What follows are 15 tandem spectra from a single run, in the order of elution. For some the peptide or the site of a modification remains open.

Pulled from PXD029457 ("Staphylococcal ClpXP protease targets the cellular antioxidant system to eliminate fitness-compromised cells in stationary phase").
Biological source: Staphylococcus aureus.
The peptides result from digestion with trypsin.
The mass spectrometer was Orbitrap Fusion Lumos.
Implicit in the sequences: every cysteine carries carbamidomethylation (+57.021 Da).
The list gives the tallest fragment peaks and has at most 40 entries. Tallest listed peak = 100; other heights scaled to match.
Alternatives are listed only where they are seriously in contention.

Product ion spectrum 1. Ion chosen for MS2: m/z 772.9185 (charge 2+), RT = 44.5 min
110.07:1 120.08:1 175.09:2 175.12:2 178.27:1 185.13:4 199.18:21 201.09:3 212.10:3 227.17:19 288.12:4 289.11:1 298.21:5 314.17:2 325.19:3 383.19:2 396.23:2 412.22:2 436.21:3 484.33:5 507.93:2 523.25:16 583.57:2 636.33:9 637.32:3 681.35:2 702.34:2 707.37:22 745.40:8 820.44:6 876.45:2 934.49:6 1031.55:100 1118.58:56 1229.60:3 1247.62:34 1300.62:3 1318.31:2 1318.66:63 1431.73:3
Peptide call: ILAESPNLAISSSSR
Estimated probability: 99%
Alternatives: -
Modifications: none
Error: +1.2 ppm
Cleavages seen: 12 of 14
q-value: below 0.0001
Fragment annotation:
175.12 → y1
436.21 → y4
523.25 → y5
636.33 → y6
707.37 → y7
820.44 → y8
934.49 → y9
1031.55 → y10
1118.58 → y11
1247.62 → y12
1318.66 → y13
1431.73 → y14
227.17 → b2
298.21 → b3
1229.60 → y12-H2O
199.18 → a2
185.13 → int LA
201.09 → int AE
212.10 → int PN
288.12 → int AES
314.17 → int LAE
325.19 → int PNL
412.22 → int SPNL

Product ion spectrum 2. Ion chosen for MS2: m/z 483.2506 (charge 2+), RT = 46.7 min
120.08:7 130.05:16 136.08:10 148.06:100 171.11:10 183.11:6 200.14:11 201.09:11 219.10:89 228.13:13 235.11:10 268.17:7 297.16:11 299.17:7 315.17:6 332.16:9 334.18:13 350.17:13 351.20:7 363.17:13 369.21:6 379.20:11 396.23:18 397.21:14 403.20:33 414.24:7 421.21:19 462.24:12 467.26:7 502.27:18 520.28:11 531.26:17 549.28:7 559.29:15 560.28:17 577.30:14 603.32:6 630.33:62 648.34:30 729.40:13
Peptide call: QVSVYAVAE
Estimated probability: 99%
Alternatives: -
Modifications: none
Error: +0.1 ppm
Cleavages seen: 7 of 8
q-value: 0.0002
Organism: Staphylococcus aureus
Fragment annotation:
148.06 → y1
219.10 → y2
228.13 → b2
315.17 → b3
414.24 → b4
577.30 → b5
648.34 → b6
130.05 → y1-H2O
201.09 → y2-H2O
297.16 → b3-H2O
396.23 → b4-H2O
397.21 → b4-NH3
559.29 → b5-H2O
560.28 → b5-NH3
630.33 → b6-H2O
729.40 → b7-H2O
200.14 → a2
171.11 → int AV
235.11 → int YA
332.16 → int SVY-H2O
334.18 → int VYA
350.17 → int SVY
421.21 → int SVYA
136.08 → imm. Y

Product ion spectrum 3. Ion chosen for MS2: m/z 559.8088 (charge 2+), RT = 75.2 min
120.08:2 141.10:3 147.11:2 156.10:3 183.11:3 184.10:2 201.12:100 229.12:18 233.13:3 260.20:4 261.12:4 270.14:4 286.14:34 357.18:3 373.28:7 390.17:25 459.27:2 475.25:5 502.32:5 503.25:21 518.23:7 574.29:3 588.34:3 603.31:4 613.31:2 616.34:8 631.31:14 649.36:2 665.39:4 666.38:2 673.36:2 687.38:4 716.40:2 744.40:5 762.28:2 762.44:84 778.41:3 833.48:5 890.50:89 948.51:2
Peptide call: DIGAPYEILK
Estimated probability: 99%
Alternatives: -
Modifications: none
Error: +1.0 ppm
Cleavages seen: 8 of 9
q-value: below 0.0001
Organism: Staphylococcus aureus
Fragment annotation:
147.11 → y1
260.20 → y2
373.28 → y3
502.32 → y4
665.39 → y5
762.44 → y6
833.48 → y7
890.50 → y8
229.12 → b2
286.14 → b3
357.18 → b4
201.12 → a2
233.13 → int PY-CO
261.12 → int PY
390.17 → int PYE
503.25 → int PYEI
616.34 → int PYEIL

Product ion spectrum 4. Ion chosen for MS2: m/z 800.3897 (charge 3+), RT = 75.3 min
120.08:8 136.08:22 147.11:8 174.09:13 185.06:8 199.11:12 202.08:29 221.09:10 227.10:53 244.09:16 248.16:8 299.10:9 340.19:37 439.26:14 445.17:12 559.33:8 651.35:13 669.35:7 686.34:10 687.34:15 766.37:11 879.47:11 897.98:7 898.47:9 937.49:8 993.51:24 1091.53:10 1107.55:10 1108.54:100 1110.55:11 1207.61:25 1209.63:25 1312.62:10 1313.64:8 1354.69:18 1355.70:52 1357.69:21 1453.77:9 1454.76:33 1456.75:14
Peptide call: NSNEYPEIVFVGNHLSSTYTK
Estimated probability: 90%
Alternatives: -
Modifications: none
Error: +1.3 ppm
Cleavages seen: 6 of 20
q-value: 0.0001
Organism: Staphylococcus aureus
Fragment annotation:
147.11 → y1
248.16 → y2
686.34 → y6
1107.55 → y10
202.08 → b2
445.17 → b4
185.06 → b2-NH3
299.10 → b3-NH3
174.09 → a2
120.08 → imm. F
136.08 → imm. Y

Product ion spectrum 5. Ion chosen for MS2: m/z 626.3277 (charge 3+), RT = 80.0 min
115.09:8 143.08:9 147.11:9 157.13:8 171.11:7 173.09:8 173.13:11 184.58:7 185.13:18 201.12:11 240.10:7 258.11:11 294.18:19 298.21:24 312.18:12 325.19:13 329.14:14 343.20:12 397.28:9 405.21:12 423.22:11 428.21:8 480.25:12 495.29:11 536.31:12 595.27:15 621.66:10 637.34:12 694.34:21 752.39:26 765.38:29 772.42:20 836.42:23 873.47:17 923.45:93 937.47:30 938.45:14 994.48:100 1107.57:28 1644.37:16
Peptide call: AASIVAEQIAGNDTIEFK
Estimated probability: 99%
Alternatives: -
Modifications: none
Error: +1.8 ppm
Cleavages seen: 10 of 17
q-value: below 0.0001
Organism: Staphylococcus aureus
Fragment annotation:
147.11 → y1
294.18 → y2
423.22 → y3
536.31 → y4
752.39 → y6
923.45 → y8
994.48 → y9
1107.57 → y10
143.08 → b2
343.20 → b4
405.21 → y3-H2O
325.19 → b4-H2O
495.29 → b6-H2O
115.09 → a2
157.13 → int IA-CO
171.11 → int VA
173.13 → int SI-CO
185.13 → int IA
201.12 → int SI
240.10 → int EQ-H2O
258.11 → int EQ
329.14 → int AEQ
428.21 → int VAEQ

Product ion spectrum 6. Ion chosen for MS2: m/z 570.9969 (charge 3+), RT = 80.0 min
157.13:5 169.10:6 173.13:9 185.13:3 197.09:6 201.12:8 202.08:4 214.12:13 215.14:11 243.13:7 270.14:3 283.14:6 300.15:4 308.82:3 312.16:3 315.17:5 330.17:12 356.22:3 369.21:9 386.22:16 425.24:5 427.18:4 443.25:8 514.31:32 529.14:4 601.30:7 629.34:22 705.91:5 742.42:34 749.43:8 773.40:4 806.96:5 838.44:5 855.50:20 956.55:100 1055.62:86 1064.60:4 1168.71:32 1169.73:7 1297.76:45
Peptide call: VNSLEIVTLLDKPNR
Estimated probability: 99%
Alternatives: -
Modifications: none
Error: +0.8 ppm
Cleavages seen: 11 of 14
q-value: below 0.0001
Organism: Staphylococcus aureus
Fragment annotation:
386.22 → y3
514.31 → y4
629.34 → y5
315.17 → y5^2+
742.42 → y6
855.50 → y7
956.55 → y8
1055.62 → y9
1168.71 → y10
1297.76 → y11
705.91 → y12^2+
749.43 → y13^2+
214.12 → b2
197.09 → b2-NH3
283.14 → b3-H2O
173.13 → int SL-CO
201.12 → int SL
202.08 → int NS
215.14 → int TL
243.13 → int LE
330.17 → int SLE
356.22 → int LEI
443.25 → int SLEI

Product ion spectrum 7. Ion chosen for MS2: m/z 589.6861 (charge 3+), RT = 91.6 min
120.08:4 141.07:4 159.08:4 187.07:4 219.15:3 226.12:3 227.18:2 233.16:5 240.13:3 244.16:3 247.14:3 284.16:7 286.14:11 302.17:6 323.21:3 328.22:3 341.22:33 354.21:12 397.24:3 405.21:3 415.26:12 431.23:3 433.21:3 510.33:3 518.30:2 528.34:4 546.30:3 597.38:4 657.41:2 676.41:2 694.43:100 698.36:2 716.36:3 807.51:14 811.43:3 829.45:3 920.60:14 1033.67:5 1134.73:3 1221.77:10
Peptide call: ADVFISTILIPGAKPPK
Estimated probability: 99%
Alternatives: -
Modifications: none
Error: +1.3 ppm
Cleavages seen: 12 of 16
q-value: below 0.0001
Organism: Staphylococcus aureus
Fragment annotation:
244.16 → y2
341.22 → y3
597.38 → y6
694.43 → y7
807.51 → y8
920.60 → y9
1033.67 → y10
1134.73 → y11
1221.77 → y12
187.07 → b2
286.14 → b3
433.21 → b4
546.30 → b5
323.21 → y3-H2O
716.36 → b7-H2O
829.45 → b8-H2O
159.08 → a2
405.21 → a4
219.15 → int VF-CO
226.12 → int PGA
227.18 → int IL
247.14 → int VF
284.16 → int IST-H2O
302.17 → int IST
328.22 → int TIL
354.21 → int PGAK
415.26 → int ISTI
120.08 → imm. F

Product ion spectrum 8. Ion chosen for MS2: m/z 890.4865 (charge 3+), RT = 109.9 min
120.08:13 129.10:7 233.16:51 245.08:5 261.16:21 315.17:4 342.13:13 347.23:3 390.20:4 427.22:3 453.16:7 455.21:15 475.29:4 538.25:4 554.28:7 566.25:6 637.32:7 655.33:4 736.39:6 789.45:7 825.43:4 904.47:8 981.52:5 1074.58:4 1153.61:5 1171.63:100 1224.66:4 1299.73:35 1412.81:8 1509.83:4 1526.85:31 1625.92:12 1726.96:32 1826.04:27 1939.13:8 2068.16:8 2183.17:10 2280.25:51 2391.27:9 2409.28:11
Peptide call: FIEPDEIVTVNIKPAVDQSVQSLK
Estimated probability: 99%
Alternatives: -
Modifications: none
Error: +2.0 ppm
Cleavages seen: 17 of 23
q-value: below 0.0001
Organism: Staphylococcus aureus
Fragment annotation:
347.23 → y3
475.29 → y4
789.45 → y7
904.47 → y8
1074.58 → y10
1171.63 → y11
1299.73 → y12
1412.81 → y13
1526.85 → y14
1625.92 → y15
1726.96 → y16
1826.04 → y17
1939.13 → y18
2068.16 → y19
2183.17 → y20
2280.25 → y21
2409.28 → y22
261.16 → b2
390.20 → b3
129.10 → y1-H2O
1153.61 → y11-H2O
1509.83 → y14-NH3
2391.27 → y22-H2O
233.16 → a2
245.08 → int DE
315.17 → int TVN
342.13 → int EPD
455.21 → int IEPD
554.28 → int PDEIV
655.33 → int PDEIVT
120.08 → imm. F

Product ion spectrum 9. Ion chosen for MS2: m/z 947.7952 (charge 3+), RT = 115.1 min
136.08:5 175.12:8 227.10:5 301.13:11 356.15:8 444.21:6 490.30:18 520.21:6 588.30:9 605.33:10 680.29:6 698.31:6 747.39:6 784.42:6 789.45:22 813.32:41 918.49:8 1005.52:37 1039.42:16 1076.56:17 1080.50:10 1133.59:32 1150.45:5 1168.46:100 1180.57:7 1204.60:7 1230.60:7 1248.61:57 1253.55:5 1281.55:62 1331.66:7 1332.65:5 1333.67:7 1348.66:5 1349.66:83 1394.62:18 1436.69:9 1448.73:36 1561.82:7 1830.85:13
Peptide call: YHFSYDPEEIIVTNGASEAIDTTLR
Estimated probability: 99%
Alternatives: -
Modifications: none
Error: +4.7 ppm
Cleavages seen: 15 of 24
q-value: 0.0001
Fragment annotation:
175.12 → y1
490.30 → y4
605.33 → y5
789.45 → y7
918.49 → y8
1005.52 → y9
1076.56 → y10
1133.59 → y11
1348.66 → y13
301.13 → b2
813.32 → b6
1039.42 → b8
520.21 → b8^2+
1168.46 → b9
1281.55 → b10
1394.62 → b11
588.30 → y5-NH3
1230.60 → y12-NH3
1331.66 → y13-NH3
680.29 → b5-H2O
1150.45 → b9-H2O
1253.55 → a10
227.10 → int PE
356.15 → int PEE
136.08 → imm. Y

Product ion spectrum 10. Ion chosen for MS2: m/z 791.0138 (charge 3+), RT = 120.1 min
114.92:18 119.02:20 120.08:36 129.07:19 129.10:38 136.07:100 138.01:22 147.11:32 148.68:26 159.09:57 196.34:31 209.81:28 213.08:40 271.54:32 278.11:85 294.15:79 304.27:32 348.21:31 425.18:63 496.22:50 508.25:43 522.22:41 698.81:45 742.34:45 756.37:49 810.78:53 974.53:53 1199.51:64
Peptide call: YNFAITPDWNDYDTFVDM[Oxidation]K
Estimated probability: 90%
Alternatives: -
Modifications: oxidation on M18
Error: +1.9 ppm
Cleavages seen: 7 of 18
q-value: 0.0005
Organism: Staphylococcus aureus
Fragment annotation:
147.11 → y1
294.15 → y2
508.25 → y4
756.37 → y6
278.11 → b2
425.18 → b3
496.22 → b4
129.10 → y1-H2O
120.08 → imm. F
136.07 → imm. Y
159.09 → imm. W

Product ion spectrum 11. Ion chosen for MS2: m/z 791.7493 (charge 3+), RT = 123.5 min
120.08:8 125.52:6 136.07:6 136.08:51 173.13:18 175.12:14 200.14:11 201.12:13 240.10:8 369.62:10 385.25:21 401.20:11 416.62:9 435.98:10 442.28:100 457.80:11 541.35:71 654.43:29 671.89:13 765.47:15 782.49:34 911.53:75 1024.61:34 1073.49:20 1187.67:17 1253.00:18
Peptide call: SIAEENNLSDLYLEQLVGPLR
Estimated probability: 99%
Alternatives: -
Modifications: none
Error: +1.6 ppm
Cleavages seen: 12 of 20
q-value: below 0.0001
Fragment annotation:
175.12 → y1
385.25 → y3
442.28 → y4
541.35 → y5
654.43 → y6
782.49 → y7
911.53 → y8
1024.61 → y9
1187.67 → y10
201.12 → b2
401.20 → b4
1073.49 → b10
765.47 → y7-NH3
173.13 → a2
136.08 → imm. Y

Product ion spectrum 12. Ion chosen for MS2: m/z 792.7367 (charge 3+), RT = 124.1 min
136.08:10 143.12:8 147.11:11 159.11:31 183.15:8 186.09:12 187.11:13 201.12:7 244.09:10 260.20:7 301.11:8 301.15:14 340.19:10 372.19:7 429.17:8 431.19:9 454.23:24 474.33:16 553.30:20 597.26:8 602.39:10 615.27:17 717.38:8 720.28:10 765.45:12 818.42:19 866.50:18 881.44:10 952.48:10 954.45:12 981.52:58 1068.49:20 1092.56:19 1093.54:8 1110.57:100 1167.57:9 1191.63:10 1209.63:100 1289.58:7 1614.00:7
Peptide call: SVNADQPLENVVEDTYQTIIK
Estimated probability: 99%
Alternatives: -
Modifications: none
Error: +1.1 ppm
Cleavages seen: 15 of 20
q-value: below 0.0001
Organism: Staphylococcus aureus
Fragment annotation:
147.11 → y1
260.20 → y2
474.33 → y4
602.39 → y5
765.45 → y6
866.50 → y7
981.52 → y8
1110.57 → y9
1209.63 → y10
187.11 → b2
301.15 → b3
372.19 → b4
615.27 → b6
954.45 → b9
1068.49 → b10
1167.57 → b11
1092.56 → y9-H2O
1093.54 → y9-NH3
1191.63 → y10-H2O
597.26 → b6-H2O
159.11 → a2
186.09 → int NA
244.09 → int DQ
301.11 → int NAD
340.19 → int PLE
429.17 → int NADQ
454.23 → int DQPL
553.30 → int PLENV
136.08 → imm. Y

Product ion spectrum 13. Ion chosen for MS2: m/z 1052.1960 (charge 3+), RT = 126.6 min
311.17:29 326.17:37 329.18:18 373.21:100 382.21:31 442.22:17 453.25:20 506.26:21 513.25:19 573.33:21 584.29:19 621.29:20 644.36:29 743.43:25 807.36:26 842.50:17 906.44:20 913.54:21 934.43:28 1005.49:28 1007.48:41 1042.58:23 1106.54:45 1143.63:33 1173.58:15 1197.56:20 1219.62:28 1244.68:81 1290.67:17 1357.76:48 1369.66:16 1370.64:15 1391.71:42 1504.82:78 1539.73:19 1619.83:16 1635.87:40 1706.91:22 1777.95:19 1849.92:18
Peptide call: APHNISANEAVSLPLTGITAYETFFDTFK
Estimated probability: 60%
Alternatives: -
Fragment annotation:
1197.56 → y9
1539.73 → y13
934.43 → b9
1005.49 → b10
1173.58 → b12-H2O
906.44 → a9

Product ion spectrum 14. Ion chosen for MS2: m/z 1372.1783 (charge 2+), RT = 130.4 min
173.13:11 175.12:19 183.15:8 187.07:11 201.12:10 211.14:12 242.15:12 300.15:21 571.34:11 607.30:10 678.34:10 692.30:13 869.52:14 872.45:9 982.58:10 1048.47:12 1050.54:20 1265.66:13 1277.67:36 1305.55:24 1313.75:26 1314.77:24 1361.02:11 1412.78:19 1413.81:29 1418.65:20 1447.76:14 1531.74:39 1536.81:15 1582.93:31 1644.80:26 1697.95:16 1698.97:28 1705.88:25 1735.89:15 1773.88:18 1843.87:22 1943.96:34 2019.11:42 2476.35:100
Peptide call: AIDEEQLTAQILLQELNEMEQER
Estimated probability: 90%
Alternatives: -
Modifications: none
Error: +1.4 ppm
Cleavages seen: 8 of 22
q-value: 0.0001
Fragment annotation:
175.12 → y1
692.30 → y5
1048.47 → y8
1305.55 → y10
1418.65 → y11
1531.74 → y12
1644.80 → y13
300.15 → b3

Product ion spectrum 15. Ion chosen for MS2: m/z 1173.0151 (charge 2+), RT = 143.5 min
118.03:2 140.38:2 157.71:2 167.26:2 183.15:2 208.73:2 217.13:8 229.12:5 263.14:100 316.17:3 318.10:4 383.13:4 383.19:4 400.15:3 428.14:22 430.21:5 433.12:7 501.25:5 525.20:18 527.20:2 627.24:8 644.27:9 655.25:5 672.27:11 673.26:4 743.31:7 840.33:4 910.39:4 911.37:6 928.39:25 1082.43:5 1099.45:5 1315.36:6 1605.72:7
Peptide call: [Gln->pyro-Glu]-QSDNPFANANGPIDISDDDLPF
Estimated probability: 90%
Alternatives: -
Modifications: cyclisation to pyroglutamate on the N-terminus
Error: +1.1 ppm
Cleavages seen: 7 of 21
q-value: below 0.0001
Fragment annotation:
263.14 → y2
428.14 → b4
525.20 → b5
672.27 → b6
743.31 → b7
928.39 → b9
1099.45 → b11
655.25 → b6-NH3
840.33 → b8-NH3
910.39 → b9-H2O
911.37 → b9-NH3
1082.43 → b11-NH3
400.15 → a4
644.27 → a6
229.12 → int ID
316.17 → int PFA
318.10 → int SDD
430.21 → int NPFA
433.12 → int SDDD
501.25 → int PFANA